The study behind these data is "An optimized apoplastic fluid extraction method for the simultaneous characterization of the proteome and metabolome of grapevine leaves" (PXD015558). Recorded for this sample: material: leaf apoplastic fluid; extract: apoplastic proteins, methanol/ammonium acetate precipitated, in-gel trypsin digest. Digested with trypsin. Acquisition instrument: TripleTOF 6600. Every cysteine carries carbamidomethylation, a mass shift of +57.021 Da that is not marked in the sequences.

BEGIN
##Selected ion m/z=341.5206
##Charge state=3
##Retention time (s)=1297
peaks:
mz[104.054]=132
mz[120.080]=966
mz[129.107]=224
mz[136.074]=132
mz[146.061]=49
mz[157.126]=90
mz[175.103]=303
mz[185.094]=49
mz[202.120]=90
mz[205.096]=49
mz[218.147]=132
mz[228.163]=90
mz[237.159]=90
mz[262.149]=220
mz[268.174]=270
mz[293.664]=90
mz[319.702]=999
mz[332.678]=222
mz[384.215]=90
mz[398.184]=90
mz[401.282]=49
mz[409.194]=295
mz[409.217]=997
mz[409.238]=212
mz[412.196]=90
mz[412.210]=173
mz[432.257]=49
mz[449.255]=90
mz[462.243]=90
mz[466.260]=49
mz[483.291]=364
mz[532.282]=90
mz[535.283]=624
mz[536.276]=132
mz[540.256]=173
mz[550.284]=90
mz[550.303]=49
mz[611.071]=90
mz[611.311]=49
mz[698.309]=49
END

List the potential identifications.
VKPSAMFSR [confident]

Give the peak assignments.
ion	m/z
y2	262.149
y3	409.217
y4	540.256
y5	611.311
y6	698.309
y7++	398.184
y8++	462.243
b2	228.163
b5	483.291
b5-NH3	466.260
int(KPSA)	384.215
imm M	104.054
imm F	120.080

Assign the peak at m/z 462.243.
For m/z 462.243, the assignment is y8++: the last 8 residues (KPSAMFSR), charge 2+.

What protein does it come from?
Beta-glucosidase 13 (VitviT2T_020655, A0ABY9D566), residues 24 to 32 (other genes whose proteins hold it: 5).

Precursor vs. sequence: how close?
From the calculated m/z, 341.5199, an error of +2.0 ppm follows.

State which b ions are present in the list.
b2 and b5.